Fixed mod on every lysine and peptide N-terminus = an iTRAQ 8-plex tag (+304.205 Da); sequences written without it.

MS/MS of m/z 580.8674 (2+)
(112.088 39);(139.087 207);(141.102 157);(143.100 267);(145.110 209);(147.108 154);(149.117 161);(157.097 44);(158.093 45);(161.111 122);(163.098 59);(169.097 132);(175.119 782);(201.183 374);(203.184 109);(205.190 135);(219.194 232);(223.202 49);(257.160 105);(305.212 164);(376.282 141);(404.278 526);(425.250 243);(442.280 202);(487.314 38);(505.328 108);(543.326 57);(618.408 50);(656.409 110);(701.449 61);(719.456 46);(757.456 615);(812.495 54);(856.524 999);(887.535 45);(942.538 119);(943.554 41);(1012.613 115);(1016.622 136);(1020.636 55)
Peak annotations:
y1: 175.119
y4: 442.280
y5: 543.326
y6: 656.409
y7: 757.456
b1: 404.278
b2: 505.328
b3: 618.408
b4: 719.456
b6: 887.535
y1-NH3: 158.093
y2-NH3: 257.160
y4-NH3: 425.250
b2-H2O: 487.314
b4-H2O: 701.449
a1: 376.282
internal-PA-CO: 141.102
internal-PA: 169.097
imm. R-NH3: 112.088
whole tag: 305.212
Leading candidate: VTLTPAVR, very high, 99%
Mods: only the fixed ones
Elemental formula: C45[13C]7H93N14[15N]O14
Calculated mass: 1159.7232 Da
Precursor error: -2.5 ppm
Intensity explained: 50%
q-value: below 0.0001

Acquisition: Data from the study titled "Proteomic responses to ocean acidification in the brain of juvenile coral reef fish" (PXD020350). The sample analysed here came from Acanthochromis polyacanthus. Digestion of the proteins employed trypsin. Mass spectrometer: Q Exactive HF.